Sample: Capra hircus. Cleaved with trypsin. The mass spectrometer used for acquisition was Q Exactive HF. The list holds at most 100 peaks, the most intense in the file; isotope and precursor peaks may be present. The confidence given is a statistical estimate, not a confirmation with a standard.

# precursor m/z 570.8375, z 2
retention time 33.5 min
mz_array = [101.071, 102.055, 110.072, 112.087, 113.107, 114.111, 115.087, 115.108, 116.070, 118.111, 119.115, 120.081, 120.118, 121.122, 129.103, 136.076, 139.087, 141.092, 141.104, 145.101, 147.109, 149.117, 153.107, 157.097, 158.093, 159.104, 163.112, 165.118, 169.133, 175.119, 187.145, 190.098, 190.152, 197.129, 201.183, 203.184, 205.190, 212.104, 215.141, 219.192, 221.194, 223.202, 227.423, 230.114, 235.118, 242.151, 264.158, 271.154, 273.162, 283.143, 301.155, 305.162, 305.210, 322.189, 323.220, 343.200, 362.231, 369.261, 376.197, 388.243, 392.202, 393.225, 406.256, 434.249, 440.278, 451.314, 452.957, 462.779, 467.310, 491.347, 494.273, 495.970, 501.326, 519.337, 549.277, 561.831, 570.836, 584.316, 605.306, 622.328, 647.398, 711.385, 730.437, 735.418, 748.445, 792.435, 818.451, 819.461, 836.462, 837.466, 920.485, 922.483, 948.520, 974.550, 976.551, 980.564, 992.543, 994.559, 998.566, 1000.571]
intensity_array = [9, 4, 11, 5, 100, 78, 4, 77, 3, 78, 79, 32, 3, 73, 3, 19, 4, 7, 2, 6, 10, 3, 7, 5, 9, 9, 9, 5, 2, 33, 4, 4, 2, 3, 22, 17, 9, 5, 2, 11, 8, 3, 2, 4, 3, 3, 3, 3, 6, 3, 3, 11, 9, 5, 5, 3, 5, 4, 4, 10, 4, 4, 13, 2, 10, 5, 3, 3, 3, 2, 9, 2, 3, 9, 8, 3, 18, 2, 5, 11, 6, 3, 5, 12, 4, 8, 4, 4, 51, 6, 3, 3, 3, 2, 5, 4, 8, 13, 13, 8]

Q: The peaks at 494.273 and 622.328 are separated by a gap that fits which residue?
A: Subtraction gives 128.055, which matches the residue mass of glutamine (Q) (128.059).

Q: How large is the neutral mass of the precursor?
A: Multiplying (m/z − 1.00728) by 2 gives a neutral mass of 1139.660 Da.

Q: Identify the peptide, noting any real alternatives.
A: (itraq8)-TIQTAFR (high, 99%)

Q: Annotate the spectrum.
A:
101.071	Imm-Q
112.087	Imm-R-NH3
113.107	reporter
114.111	reporter
115.108	reporter
118.111	reporter
119.115	reporter
120.118	reporter
121.122	reporter
158.093	y(1)-NH3
175.119	y(1)
305.162	y(2)-NH3
305.210	whole tag
322.189	y(2)
343.200	internal IQT
376.197	y(3)-NH3
393.225	y(3)
406.256	b(1)
491.347	a(2)
494.273	y(4)
501.326	b(2)-H2O
519.337	b(2)
561.831	prec-H2O(2+)
570.836	prec(2+)
605.306	y(5)-NH3
622.328	y(5)
647.398	b(3)
730.437	b(4)-H2O
735.418	y(6)
748.445	b(4)

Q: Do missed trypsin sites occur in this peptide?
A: Zero missed sites.

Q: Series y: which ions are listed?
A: y1, y2, y3, y4, y5 and y6.